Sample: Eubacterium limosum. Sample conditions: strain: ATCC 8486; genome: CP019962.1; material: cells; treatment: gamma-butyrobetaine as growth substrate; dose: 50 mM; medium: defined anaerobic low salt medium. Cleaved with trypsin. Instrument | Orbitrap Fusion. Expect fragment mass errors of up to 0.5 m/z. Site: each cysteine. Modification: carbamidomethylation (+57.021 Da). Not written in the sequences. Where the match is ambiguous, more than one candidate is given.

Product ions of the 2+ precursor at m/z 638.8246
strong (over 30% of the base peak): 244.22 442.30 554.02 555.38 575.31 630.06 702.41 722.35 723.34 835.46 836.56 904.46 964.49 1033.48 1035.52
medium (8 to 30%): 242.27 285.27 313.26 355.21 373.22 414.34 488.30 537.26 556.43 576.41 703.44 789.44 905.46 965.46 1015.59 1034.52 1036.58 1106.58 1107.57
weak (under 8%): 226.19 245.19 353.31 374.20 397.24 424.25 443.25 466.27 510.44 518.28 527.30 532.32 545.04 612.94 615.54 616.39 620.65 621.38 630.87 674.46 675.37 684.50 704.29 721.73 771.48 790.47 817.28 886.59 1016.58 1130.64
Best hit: GLAAEIFSDEPK
Certainty: near certain, 99%
Mods: none; Calculated mass: 1275.6347 Da; Precursor mass error: -0.0 ppm; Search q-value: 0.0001; Protein match: DNA-directed RNA polymerase subunit alpha (rpoA, A0A0U2WQZ9); Residues: 84-95; Residues whose order the peaks leave open: G1-L2
What each peak is: 722.35 [y6], 630.06 [precursor-H2O^2], 1033.48 [b10], 835.46 [y7], 575.31 [y5], 555.38 [b6], 964.49 [y8], 702.41 [b7], 904.46 [b9], 1035.52 [y9], 554.02 [y10^2], 836.56 [y7 M+1], 244.22 [y2], 442.30 [b5], 723.34 [y6 M+1], 488.30 [y4], 1106.58 [y10], 1034.52 [b10 M+1], 703.44 [b7 M+1], 789.44 [b8], 1036.58 [y9 M+1], 373.22 [y3], 965.46 [y8 M+1], 576.41 [y5 M+1], 355.21 [y3-H2O], 242.27 [b3], 556.43 [b6 M+1], 905.46 [b9 M+1], 1107.57 [y10 M+1], 1015.59 [b10-H2O], 285.27 [a4], 414.34 [a5], 537.26 [b6-H2O], 313.26 [b4], 790.47 [b8 M+1], 527.30 [a6], 424.25 [b5-H2O], 226.19 [y2-H2O], 443.25 [b5 M+1], 886.59 [b9-H2O], 674.46 [a7], 1130.64 [b11], 1016.58 [b10-H2O M+1], 771.48 [b8-H2O], 374.20 [y3 M+1], 684.50 [b7-H2O], 518.28 [y9^2]